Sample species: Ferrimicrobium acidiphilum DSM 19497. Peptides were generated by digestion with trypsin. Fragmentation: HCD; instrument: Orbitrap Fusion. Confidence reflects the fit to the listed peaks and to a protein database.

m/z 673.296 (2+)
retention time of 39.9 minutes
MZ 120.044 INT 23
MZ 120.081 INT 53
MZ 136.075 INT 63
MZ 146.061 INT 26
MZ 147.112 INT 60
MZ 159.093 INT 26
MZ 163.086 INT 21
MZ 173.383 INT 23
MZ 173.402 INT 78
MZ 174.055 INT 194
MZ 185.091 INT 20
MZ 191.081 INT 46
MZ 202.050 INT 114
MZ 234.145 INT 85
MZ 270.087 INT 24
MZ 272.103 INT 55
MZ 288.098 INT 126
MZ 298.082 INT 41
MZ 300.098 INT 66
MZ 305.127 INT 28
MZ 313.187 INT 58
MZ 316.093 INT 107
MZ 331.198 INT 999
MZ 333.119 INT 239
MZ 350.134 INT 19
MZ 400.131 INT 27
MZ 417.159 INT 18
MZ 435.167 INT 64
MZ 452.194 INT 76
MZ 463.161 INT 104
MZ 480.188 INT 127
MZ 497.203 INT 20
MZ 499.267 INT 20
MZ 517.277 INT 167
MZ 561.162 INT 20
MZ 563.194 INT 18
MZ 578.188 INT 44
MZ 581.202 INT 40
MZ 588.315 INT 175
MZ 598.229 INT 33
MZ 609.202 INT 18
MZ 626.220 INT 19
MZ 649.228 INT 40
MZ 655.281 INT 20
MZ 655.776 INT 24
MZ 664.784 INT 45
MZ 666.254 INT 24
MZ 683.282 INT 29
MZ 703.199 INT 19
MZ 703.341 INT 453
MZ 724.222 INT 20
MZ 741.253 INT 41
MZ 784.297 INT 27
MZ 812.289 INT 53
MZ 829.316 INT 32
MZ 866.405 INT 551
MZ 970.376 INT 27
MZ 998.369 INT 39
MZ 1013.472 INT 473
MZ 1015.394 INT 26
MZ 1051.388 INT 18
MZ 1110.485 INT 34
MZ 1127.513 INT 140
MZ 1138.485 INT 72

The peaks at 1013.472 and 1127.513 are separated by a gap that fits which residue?
Subtraction gives 114.041, which matches the residue mass of asparagine (N) (114.043).

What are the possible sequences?
W[+31.9898]NFYDAWPSK, strong, 90%

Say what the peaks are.
147.112: y1, 234.145: y2, 331.198: y3, 517.277: y4, 588.315: y5, 703.341: y6, 866.405: y7, 1013.472: y8, 1127.513: y9, 333.119: b2, 480.188: b3, 829.316: b6, 1015.394: b7, 313.187: y3-18, 499.267: y4-18, 1110.485: y9-17, 316.093: b2-17, 463.161: b3-17, 626.220: b4-17, 741.253: b5-17, 812.289: b6-17, 998.369: b7-17, 191.081: a1, 305.127: a2, 452.194: a3, 664.784: p-17(2+), 185.091: PS internal, 350.134: YDA internal, 497.203: FYDA internal, 120.081: immonium F, 136.075: immonium Y, 159.093: immonium W

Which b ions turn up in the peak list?
b2, b3, b6 and b7.

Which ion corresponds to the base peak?
The peak at m/z 331.198 is assigned to y3, which represents the last 3 residues (PSK), charge 1+.

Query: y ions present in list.
y1, y2, y3, y4, y5, y6, y7, y8 and y9.